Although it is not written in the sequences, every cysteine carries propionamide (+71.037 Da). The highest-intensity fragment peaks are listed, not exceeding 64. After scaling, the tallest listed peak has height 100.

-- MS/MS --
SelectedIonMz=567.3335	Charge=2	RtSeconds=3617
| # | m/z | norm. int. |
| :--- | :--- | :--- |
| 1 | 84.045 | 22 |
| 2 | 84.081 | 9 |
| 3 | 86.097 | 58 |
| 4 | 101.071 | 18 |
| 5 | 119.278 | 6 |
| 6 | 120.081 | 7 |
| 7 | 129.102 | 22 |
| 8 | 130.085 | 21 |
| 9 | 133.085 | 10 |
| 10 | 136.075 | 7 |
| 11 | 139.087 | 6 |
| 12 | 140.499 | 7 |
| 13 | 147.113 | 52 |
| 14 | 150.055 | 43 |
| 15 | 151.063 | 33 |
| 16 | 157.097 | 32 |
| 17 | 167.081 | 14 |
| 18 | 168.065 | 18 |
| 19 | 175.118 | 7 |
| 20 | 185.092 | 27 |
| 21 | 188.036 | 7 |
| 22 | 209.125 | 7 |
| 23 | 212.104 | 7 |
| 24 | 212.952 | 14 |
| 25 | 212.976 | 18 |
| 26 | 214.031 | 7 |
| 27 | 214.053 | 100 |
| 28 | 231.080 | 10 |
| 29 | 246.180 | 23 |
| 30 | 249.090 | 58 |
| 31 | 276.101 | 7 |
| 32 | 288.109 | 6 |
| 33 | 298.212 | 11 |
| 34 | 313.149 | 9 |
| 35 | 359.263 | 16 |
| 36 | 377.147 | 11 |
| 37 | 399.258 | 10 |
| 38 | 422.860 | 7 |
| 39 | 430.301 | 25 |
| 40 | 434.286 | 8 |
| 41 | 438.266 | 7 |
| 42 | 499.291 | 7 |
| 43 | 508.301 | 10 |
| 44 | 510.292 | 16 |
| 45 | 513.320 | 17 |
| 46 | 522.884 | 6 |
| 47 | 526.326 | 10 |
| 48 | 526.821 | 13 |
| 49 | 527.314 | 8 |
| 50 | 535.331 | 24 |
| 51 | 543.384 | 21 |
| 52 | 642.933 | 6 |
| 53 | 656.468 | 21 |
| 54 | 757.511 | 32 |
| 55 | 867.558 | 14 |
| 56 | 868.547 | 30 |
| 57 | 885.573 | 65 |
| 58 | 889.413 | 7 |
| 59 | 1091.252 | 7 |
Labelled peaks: y1 (147.113), y2 (246.180), y3 (359.263), y4 (430.301), y5 (543.384), y6 (656.468), y7 (757.511), y8 (885.573), b2 (249.090), b3 (377.147), y1-H2O (129.102), y1-NH3 (130.085), y8-H2O (867.558), y8-NH3 (868.547), y8-H2O^2 (434.286), b2-CH4SO (185.092), b2-H2O (231.080), b3-CH4SO (313.149), prec-CH4SO^2 (535.331), M[+15.9949]Q internal (276.101), LLA internal (298.212), TLLA internal (399.258), immonium Q-NH3 (84.045), immonium K-NH3 (84.081), immonium L/I (86.097), immonium Q (101.071)
Best candidate: TM[+15.9949]QTLLALVK
Estimated confidence: 0.99
Not ruled out: -
Mods: oxidation on M2 | Monoisotopic mass: 1132.6526 Da | Matched intensity: 57% | Backbone bonds with an ion: 8 of 9

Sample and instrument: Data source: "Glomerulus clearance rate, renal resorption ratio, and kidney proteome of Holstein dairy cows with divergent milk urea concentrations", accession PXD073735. Sample organism: Bos taurus. Recorded for this sample: strain: German Holstein; material: kidney cortex and medulla; medium: total mixed ration, 15% crude protein. The sample was digested using trypsin. The instrument was Q Exactive HF.